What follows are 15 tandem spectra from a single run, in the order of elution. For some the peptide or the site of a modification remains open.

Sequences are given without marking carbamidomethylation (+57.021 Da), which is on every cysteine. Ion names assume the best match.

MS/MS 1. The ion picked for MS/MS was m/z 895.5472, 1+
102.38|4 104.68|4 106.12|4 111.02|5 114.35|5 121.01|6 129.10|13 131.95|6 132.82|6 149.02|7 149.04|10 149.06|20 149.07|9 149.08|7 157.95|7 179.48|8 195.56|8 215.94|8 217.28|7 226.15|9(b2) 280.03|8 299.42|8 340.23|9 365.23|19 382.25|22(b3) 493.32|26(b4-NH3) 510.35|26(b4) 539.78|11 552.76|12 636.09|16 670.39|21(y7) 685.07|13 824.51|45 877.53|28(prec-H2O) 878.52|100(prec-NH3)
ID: KPRKPAGAA
Assignment confidence: probable
Not ruled out: -

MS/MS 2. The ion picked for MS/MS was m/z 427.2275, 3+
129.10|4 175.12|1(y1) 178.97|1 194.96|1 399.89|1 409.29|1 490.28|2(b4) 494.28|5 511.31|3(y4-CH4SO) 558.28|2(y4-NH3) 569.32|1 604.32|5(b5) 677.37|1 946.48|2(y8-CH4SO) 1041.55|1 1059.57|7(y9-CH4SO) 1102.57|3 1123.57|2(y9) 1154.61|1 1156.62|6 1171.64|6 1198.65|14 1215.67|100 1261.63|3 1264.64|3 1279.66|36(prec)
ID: RLYGNTPM[Oxidation]RR
Assignment confidence: probable
Not ruled out: -

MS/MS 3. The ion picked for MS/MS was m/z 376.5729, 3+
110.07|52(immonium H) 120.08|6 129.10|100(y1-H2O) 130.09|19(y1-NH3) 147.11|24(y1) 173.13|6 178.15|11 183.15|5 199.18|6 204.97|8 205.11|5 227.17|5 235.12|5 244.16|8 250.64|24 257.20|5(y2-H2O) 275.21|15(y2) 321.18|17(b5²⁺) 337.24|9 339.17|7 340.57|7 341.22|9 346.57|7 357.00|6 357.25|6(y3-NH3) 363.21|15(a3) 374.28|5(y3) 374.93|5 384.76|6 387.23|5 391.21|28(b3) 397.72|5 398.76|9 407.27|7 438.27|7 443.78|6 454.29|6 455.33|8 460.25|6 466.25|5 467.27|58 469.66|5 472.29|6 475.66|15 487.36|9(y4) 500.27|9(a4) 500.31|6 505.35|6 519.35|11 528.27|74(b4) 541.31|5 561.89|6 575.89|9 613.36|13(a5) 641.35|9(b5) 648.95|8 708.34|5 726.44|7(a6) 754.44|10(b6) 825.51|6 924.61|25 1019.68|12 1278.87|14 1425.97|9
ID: RAYHLLVKK
Assignment confidence: secure
Not ruled out: -

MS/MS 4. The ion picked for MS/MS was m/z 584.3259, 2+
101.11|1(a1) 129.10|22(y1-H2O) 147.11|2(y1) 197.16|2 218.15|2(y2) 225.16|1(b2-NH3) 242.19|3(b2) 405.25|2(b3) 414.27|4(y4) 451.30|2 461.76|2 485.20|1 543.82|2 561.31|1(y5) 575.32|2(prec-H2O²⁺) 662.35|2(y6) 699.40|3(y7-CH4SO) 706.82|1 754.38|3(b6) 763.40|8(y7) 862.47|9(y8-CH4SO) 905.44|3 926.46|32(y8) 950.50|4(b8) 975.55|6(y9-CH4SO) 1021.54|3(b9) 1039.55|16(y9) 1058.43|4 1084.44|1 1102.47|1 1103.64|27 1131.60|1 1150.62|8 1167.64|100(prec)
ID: KLYTTM[Oxidation]PVAK
Assignment confidence: secure
Not ruled out: -

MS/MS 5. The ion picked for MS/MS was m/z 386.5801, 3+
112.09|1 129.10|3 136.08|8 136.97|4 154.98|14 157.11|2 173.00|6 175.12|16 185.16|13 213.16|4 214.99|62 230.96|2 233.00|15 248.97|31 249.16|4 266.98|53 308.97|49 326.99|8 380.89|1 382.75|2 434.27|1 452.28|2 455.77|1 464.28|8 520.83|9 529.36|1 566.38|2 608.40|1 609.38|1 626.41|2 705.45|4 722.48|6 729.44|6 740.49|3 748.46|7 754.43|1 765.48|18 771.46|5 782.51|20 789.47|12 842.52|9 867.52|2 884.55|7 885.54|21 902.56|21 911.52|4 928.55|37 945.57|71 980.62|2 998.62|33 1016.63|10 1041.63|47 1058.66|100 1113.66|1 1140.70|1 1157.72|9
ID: no reliable match

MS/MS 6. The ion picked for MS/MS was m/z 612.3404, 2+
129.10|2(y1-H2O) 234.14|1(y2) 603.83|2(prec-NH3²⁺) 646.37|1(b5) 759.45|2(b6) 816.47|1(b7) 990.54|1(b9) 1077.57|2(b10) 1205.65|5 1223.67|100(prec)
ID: RVYQVLGSSSK
Assignment confidence: probable
Not ruled out: -

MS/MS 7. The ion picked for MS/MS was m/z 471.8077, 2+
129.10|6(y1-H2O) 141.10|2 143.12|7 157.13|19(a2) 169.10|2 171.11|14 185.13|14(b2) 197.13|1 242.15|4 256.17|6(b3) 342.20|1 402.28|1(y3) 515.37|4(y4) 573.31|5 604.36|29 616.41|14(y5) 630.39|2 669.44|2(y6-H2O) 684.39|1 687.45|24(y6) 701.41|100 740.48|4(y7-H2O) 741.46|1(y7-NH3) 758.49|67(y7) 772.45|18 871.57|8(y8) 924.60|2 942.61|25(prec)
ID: ALAATLRVK
Assignment confidence: secure
Not ruled out: -

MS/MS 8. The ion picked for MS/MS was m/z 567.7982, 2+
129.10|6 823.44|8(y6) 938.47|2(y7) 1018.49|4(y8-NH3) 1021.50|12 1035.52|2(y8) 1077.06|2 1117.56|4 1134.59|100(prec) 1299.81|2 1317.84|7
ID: VPDERRYSL
Assignment confidence: probable
Not ruled out: -

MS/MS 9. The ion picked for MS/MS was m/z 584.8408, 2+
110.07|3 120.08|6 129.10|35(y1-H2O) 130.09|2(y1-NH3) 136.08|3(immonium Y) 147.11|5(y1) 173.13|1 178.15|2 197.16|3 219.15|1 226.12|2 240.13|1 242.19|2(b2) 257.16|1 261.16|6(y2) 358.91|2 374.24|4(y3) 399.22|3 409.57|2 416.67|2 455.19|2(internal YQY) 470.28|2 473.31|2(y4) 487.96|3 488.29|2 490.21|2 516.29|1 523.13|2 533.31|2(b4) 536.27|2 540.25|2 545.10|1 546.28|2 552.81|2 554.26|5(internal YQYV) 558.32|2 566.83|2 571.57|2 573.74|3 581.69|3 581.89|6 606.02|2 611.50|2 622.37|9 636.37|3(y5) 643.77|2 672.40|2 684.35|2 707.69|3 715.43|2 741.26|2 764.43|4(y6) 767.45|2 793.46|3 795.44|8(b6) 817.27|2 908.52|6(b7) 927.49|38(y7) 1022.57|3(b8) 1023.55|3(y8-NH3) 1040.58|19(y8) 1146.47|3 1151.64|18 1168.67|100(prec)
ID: KIYQYVINK
Assignment confidence: secure
Not ruled out: -

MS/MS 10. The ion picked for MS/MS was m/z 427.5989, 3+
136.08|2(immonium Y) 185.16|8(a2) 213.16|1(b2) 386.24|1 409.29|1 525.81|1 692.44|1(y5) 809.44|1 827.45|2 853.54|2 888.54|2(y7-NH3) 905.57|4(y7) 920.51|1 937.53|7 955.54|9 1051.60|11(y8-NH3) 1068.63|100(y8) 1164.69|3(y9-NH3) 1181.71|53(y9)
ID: VIYGRYLRKL
Assignment confidence: probable
Not ruled out: -

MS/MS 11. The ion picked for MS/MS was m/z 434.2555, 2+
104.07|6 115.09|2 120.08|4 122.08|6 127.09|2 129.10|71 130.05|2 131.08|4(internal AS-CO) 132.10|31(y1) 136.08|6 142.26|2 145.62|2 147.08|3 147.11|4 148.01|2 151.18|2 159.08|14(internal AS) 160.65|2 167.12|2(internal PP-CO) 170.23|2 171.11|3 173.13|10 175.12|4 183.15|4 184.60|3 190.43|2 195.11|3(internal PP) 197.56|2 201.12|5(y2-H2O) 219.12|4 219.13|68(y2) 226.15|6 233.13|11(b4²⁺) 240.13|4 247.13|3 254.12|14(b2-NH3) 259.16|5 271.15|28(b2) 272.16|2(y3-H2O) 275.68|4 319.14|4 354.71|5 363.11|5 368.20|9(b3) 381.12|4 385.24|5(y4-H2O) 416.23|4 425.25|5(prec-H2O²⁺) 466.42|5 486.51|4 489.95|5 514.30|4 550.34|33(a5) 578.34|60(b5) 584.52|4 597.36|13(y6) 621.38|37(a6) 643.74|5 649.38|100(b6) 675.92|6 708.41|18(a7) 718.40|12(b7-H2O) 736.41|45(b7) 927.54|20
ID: NRPPIASL
Assignment confidence: secure
Not ruled out: -

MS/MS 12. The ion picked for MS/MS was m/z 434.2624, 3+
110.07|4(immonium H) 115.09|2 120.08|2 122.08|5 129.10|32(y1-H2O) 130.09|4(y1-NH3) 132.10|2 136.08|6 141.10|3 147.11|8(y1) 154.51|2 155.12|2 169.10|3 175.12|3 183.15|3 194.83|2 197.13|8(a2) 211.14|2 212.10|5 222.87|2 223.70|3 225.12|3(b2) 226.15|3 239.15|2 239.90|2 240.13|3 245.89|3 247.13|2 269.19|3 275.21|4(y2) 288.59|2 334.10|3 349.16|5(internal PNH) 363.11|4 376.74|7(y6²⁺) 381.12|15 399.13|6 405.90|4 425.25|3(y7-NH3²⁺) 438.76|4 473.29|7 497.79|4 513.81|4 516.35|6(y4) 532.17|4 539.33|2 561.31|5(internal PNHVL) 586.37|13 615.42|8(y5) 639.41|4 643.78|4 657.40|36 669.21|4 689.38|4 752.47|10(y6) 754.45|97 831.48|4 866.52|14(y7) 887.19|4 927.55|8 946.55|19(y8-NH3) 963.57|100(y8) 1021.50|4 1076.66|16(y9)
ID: [Gln->pyro-Glu]-QLLPNHVLQKK
Assignment confidence: secure
Not ruled out: -

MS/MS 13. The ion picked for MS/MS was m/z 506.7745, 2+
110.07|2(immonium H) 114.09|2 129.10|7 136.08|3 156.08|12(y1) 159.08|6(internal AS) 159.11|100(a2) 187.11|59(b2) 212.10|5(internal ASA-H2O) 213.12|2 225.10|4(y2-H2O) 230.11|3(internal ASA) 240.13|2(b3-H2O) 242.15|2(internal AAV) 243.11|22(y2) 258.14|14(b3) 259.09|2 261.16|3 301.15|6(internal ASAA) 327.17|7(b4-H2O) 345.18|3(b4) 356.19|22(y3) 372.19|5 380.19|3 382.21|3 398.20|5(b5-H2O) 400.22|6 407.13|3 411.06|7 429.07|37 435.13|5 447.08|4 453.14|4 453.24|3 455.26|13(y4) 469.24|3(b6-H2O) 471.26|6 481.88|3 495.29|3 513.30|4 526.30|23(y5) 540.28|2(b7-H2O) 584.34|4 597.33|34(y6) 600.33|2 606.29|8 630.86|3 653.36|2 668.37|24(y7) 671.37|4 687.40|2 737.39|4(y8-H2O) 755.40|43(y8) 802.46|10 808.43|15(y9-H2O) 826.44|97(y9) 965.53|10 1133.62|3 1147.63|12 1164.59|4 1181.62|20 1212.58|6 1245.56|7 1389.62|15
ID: SVASAAAVLSH
Assignment confidence: secure
Not ruled out: -

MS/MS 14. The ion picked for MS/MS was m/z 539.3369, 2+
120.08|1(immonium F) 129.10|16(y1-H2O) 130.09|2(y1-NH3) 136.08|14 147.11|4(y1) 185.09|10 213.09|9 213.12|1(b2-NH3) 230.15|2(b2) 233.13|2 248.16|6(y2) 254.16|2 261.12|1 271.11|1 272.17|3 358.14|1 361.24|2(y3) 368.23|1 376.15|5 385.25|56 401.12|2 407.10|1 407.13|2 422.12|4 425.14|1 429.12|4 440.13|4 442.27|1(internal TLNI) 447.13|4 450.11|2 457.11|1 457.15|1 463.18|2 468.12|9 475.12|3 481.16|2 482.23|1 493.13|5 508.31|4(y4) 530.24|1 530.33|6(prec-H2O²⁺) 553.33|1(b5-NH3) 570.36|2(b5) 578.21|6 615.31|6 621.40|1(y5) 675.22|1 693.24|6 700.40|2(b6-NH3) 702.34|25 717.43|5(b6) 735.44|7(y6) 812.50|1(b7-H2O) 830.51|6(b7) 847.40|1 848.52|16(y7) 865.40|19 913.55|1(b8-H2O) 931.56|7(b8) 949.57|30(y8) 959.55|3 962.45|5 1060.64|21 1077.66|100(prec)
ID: KTLNIFLTK
Assignment confidence: secure
Not ruled out: -
Another precursor seems to contribute: DPYSDDPRL (2+, m/z 539.25): b2 213.09, b3 376.15, y3 385.25, b4 463.18, b5 578.21, y5 615.31, b6 693.24, y6 702.34, y7 865.40, y8 962.45

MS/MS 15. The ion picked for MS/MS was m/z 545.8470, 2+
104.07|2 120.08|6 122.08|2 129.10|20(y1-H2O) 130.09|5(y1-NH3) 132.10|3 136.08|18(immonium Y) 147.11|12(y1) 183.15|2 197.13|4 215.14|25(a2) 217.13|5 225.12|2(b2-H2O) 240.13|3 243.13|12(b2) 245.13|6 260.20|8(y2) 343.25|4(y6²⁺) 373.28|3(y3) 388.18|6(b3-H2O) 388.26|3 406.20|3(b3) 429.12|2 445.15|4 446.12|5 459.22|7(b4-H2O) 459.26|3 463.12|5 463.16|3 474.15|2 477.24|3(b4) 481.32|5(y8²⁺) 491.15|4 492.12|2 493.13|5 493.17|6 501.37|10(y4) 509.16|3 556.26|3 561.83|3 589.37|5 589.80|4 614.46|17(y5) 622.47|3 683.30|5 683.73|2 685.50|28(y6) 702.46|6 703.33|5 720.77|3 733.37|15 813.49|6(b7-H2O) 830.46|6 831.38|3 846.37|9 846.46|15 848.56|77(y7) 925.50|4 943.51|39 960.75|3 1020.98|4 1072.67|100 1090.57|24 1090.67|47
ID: ELYAIKILK
Assignment confidence: secure
Not ruled out: -

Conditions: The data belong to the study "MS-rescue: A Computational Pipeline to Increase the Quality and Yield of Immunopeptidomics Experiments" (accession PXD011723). Organism of origin: Homo sapiens. Immunopeptidomics of the Jurkat T-cell leukemia line, in which HLA class I peptides were isolated after cell lysis with different detergents at concentrations above or below their critical micelle concentration. The data serve to test a computational pipeline that refines peptide-spectrum assignment using the HLA allele binding specificities of the cell line. The workflow contained no protease digestion step. Instrument of acquisition: Orbitrap Fusion Lumos.